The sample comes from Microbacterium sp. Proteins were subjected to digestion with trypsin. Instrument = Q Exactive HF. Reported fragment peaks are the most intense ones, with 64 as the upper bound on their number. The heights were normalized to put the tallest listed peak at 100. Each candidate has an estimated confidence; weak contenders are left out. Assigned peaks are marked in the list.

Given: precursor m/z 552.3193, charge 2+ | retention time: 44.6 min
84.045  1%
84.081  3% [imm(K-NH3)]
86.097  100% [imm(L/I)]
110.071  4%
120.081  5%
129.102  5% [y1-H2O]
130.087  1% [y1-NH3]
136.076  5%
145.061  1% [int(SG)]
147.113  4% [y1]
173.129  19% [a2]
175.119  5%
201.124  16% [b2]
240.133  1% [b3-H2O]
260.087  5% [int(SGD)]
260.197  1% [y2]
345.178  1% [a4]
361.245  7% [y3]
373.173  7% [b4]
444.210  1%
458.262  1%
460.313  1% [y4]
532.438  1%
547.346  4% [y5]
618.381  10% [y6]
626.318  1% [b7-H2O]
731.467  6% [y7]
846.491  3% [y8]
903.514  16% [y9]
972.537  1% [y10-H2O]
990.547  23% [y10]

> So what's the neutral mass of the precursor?
1102.624 Da, from (m/z − 1.00728) × 2.

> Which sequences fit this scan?
ISGDIASVTIK (prob. 99%)

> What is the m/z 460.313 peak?
The signal at m/z 460.313 is annotated y4: the last 4 residues (VTIK), charge 1+.

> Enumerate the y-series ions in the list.
y1, y2, y3, y4, y5, y6, y7, y8, y9 and y10.

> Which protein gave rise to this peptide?
Helix-turn-helix domain-containing protein (PWF71_07525, A0AAJ6ARS0, Microbacterium maritypicum), residues 13 to 23 (not unique: other genes encoding it, 2).